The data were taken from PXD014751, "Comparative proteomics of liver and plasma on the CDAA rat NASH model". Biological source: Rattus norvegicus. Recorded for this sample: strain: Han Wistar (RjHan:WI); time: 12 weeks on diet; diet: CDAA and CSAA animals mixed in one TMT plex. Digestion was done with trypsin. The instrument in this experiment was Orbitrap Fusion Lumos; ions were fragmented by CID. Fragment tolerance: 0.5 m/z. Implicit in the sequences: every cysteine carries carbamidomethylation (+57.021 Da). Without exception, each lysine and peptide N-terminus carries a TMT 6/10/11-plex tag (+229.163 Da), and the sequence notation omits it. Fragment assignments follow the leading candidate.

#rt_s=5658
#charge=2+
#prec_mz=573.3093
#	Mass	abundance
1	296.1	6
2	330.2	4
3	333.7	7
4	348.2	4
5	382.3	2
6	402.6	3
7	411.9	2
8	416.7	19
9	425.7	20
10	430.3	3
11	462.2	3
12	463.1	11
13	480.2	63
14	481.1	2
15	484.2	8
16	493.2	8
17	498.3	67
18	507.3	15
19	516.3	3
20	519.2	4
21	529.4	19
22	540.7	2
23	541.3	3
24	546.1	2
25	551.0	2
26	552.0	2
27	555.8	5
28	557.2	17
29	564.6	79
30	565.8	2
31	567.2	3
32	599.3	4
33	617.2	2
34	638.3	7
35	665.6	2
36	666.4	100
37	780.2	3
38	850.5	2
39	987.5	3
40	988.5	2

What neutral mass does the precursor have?
First m/z − 1.00728, then × 2: 1144.604 Da.

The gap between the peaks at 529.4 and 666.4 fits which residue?
The gap equals 137.0 and corresponds to histidine (H), which has a residue mass of 137.1.

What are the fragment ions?
* 296.1 = y(2)
* 416.7 = b(6)-18^2
* 425.7 = b(6)^2
* 430.3 = b(2)
* 462.2 = y(4)-18
* 463.1 = y(4)-17
* 480.2 = y(4)
* 481.1 = y(4) 13C
* 498.3 = b(7)-18^2
* 507.3 = b(7)^2
* 529.4 = b(3)
* 564.6 = precursor-18^2
* 599.3 = y(5)-18
* 617.2 = y(5)
* 666.4 = b(4)
* 850.5 = b(6)

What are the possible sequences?
SIVHPSYN (near certain, 99%)